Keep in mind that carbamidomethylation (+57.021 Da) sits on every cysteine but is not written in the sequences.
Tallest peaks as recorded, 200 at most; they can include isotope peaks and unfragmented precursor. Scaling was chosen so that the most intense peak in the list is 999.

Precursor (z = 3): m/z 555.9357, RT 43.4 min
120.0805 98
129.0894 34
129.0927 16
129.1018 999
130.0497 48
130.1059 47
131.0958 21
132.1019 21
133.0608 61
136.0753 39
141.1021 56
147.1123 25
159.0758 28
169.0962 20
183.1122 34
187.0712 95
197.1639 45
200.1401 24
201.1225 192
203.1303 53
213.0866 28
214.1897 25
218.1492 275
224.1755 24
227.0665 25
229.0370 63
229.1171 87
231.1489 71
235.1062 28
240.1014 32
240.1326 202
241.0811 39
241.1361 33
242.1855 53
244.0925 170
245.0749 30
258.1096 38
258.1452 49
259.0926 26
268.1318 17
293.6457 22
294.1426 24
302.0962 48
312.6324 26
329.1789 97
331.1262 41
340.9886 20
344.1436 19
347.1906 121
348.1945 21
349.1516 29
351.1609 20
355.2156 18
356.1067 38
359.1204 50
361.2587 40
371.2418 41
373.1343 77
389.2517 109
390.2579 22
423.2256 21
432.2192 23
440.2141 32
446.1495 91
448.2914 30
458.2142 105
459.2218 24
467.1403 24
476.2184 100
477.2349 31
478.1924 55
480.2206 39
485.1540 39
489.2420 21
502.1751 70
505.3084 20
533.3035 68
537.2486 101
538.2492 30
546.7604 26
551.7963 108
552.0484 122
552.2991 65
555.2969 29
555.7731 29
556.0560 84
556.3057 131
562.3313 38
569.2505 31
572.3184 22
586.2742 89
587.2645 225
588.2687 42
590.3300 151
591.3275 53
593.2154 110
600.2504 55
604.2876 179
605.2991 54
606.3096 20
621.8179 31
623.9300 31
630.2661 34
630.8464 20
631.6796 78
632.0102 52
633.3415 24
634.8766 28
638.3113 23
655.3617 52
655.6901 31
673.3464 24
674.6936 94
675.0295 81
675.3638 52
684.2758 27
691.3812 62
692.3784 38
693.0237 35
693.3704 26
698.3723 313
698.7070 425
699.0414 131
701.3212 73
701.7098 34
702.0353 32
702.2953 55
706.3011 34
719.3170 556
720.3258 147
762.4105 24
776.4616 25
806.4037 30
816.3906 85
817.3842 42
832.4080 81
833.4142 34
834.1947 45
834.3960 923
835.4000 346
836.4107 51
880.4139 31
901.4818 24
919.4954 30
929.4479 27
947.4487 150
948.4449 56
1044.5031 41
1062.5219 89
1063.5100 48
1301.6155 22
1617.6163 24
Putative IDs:
1) KIFSGGEDLDQEEKA 0.99
Modified residues: none
Explained intensity: 53%
Bonds covered: 10 of 14
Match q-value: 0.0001
Measured neutral mass: 1664.785 Da
Stretches of unproven order: K1-I2, S4-G5, Q11-E12, K14-A15
Identified fragments: 218.1492 (y2), 347.1906 (y3), 604.2876 (y5), 719.3170 (y6), 832.4080 (y7), 947.4487 (y8), 242.1855 (b2), 389.2517 (b3), 533.3035 (b5), 590.3300 (b6), 834.3960 (b8), 1062.5219 (b10), 200.1401 (y2-18), 201.1225 (y2-17), 329.1789 (y3-18), 458.2142 (y4-18), 586.2742 (y5-18), 587.2645 (y5-17), 293.6457 (y5-18(2+)), 701.3212 (y6-18), 702.2953 (y6-17), 351.1609 (y6-18(2+)), 630.2661 (y12-18(2+)), 224.1755 (b2-18), 371.2418 (b3-18), 572.3184 (b6-18), 816.3906 (b8-18), 1044.5031 (b10-18), 1301.6155 (b12-18), 214.1897 (a2), 361.2587 (a3), 505.3084 (a5), 562.3313 (a6), 806.4037 (a8), 159.0758 (int GE-28), 187.0712 (int GE), 227.0665 (int ED-18), 229.1171 (int DL), 235.1062 (int FS), 240.1326 (int EK-18), 241.0811 (int EE-18), 244.0925 (int DQ), 245.0749 (int ED), 258.1096 (int QE), 258.1452 (int EK), 259.0926 (int EE), 302.0962 (int GED), 331.1262 (int SGGE), 344.1436 (int DLD), 349.1516 (int FSGG), 359.1204 (int GGED), 373.1343 (int DQE), 502.1751 (int DQEE), 120.0805 (Imm-F), 241.1361 (int EK-18 isotope), 348.1945 (y3 isotope), 390.2579 (b3 isotope), 459.2218 (y4-18 isotope), 588.2687 (y5-17 isotope), 720.3258 (y6 isotope), 833.4142 (y7 isotope), 835.4000 (b8 isotope), 836.4107 (b8 2nd isotope), 948.4449 (y8 isotope)

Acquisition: The material is from Homo sapiens. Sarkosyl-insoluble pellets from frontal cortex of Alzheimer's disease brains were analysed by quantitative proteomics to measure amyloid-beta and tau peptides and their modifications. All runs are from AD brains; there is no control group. Sample details: material: frontal cortex; clinical group: Alzheimer's disease. Peptides were generated by digestion with Lys-N. Which instrument and fragmentation? Orbitrap Eclipse and HCD.